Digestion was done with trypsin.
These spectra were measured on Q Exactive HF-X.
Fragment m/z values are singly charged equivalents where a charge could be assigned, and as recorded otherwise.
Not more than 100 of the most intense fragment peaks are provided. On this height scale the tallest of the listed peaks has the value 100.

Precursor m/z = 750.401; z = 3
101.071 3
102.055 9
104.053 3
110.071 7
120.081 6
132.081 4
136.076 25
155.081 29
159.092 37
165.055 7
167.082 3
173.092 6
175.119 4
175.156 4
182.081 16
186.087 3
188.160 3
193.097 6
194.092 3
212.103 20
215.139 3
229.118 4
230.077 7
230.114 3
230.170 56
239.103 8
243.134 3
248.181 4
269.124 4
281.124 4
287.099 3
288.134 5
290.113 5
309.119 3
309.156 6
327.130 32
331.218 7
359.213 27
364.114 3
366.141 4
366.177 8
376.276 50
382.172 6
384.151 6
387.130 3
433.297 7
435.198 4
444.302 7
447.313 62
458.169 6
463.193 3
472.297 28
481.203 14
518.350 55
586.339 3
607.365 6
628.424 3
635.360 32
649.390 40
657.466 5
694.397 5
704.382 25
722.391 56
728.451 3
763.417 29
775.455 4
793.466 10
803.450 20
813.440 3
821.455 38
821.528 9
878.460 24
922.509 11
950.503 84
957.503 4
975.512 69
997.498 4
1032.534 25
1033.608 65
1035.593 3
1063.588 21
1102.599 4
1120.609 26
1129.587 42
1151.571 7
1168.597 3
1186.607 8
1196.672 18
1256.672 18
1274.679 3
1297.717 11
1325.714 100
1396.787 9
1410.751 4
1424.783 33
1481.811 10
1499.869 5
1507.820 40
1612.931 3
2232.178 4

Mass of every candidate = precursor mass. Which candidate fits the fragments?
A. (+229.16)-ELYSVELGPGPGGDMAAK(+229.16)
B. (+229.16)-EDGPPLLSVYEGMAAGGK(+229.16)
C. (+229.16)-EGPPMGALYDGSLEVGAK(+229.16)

Best fit: A

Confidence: 0.99
What each peak is: 102.055 = imm(E), 104.053 = imm(M), 136.076 = imm(Y), 155.081 = internal GP, 212.103 = internal GPG, 215.139 = internal EL-CO, 229.118 = internal VE, 230.077 = internal GGD, 230.170 = whole tag, 243.134 = internal EL, 269.124 = internal GPGG, 309.156 = internal GPGP, 327.130 = internal PGGD, 331.218 = a1, 359.213 = b1, 366.177 = internal PGPGG, 376.276 = y1, 444.302 = a2, 447.313 = y2, 458.169 = internal PGGDM, 472.297 = b2, 481.203 = internal PGPGGD, 518.350 = y3, 607.365 = a3, 635.360 = b3, 649.390 = y4, 694.397 = a4, 704.382 = b4-H2O, 722.391 = b4, 793.466 = a5, 803.450 = b5-H2O, 821.455 = b5, 878.460 = y7, 922.509 = a6, 950.503 = b6, 957.503 = y8-H2O, 975.512 = y8, 1032.534 = y9, 1035.593 = a7, 1063.588 = b7, 1102.599 = b8-H2O, 1120.609 = b8, 1129.587 = y10, 1168.597 = y11-H2O, 1186.607 = y11, 1256.672 = b10-H2O, 1274.679 = b10, 1410.751 = b12-H2O